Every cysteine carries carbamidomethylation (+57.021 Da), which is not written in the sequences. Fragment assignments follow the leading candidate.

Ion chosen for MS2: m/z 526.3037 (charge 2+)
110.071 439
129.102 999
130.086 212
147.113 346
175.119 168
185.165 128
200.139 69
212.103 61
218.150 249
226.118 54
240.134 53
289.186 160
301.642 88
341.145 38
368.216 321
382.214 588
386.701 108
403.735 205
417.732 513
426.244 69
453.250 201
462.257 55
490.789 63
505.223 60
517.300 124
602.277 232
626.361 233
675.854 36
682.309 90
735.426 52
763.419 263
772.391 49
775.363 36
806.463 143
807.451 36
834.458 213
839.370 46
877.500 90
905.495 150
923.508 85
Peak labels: 147.113 = y1 +K | 218.150 = y2 +A | 289.186 = y3 +A | 426.244 = y4 +H | 626.361 = b5 | 763.419 = b6 +H | 382.214 = b6^2 | 834.458 = b7 +A | 417.732 = b7^2 | 905.495 = b8 +A | 453.250 = b8^2 | 129.102 = y1-H2O | 130.086 = y1-NH3 | 806.463 = y7-H2O | 807.451 = y7-NH3 | 403.735 = y7-H2O^2 | 200.139 = a2 | 735.426 = a6 | 877.500 = a8 | 517.300 = prec-H2O^2 | 110.071 = imm H
Possible identities:
- VQRLEHAAK | 0.98
PTMs: none
Theoretical neutral mass: 1050.5934 Da
Error: -0.6 ppm
Intensity explained: 75%
Source protein: Talin-1 (TLN1, Q9Y490)
Order not shown by the fragments: V1-E5

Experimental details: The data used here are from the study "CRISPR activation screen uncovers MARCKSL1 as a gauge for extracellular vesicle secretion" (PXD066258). Source species: Homo sapiens. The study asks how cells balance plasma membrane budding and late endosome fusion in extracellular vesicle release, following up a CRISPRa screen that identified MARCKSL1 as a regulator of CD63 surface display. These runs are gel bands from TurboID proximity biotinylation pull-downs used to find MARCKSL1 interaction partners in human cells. Protease for the digest: trypsin. Method used for fragmentation: HCD.